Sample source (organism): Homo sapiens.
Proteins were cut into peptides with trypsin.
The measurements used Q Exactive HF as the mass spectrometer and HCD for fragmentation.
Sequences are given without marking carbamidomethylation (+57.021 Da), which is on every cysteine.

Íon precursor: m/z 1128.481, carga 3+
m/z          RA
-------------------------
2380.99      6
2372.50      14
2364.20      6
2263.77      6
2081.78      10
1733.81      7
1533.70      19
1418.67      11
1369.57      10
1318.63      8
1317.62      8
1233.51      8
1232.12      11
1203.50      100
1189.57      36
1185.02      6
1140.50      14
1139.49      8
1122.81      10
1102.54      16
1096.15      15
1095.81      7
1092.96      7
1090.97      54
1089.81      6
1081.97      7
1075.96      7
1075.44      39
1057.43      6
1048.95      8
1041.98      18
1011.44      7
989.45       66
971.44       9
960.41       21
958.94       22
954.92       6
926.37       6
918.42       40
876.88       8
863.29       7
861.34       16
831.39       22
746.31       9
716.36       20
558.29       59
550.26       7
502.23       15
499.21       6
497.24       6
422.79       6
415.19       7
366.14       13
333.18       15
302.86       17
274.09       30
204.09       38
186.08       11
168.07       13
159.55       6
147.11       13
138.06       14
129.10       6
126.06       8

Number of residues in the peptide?
The peptide is 31 residues long.

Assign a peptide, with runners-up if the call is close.
REESPM[Oxidation]DVDQPS[Phospho]PSAQDTQSIASDGTPQGEK
Chance of being right: 95%

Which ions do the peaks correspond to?
y1-H2O 129.10 | y1 147.11 | y3 333.18 | b3 415.19 | int(PSAQD) 499.21 | b4 502.23 | y5 558.29 | y7 716.36 | b6 746.31 | y8 831.39 | b7 861.34 | b16-H3PO4^2 876.88 | y9 918.42 | y19^2 958.94 | b8 960.41 | y10-H2O 971.44 | y10 989.45 | b9-CH4SO 1011.44 | y21-H3PO4^2 1041.98 | b19-H3PO4^2 1048.95 | b9-H2O 1057.43 | b9 1075.44 | y21-H2O^2 1081.97 | y21^2 1090.97 | parent-H3PO4^3 1095.81 | parent-H3PO4^3 isotope 1096.15 | y11 1102.54 | parent-NH3^3 1122.81 | b10-CH4SO 1139.49 | y12 1189.57 | b10 1203.50 | b22^2 1233.51 | y13 1317.62 | y13 isotope 1318.63 | b12-H3PO4 1369.57 | y14 1418.67 | y15 1533.70

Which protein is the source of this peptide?
E3 ubiquitin-protein ligase HUWE1 (HUWE1, Q7Z6Z7), residues 3805 to 3835.

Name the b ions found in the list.
b3, b4, b6, b7, b8, b9, b10 and b22.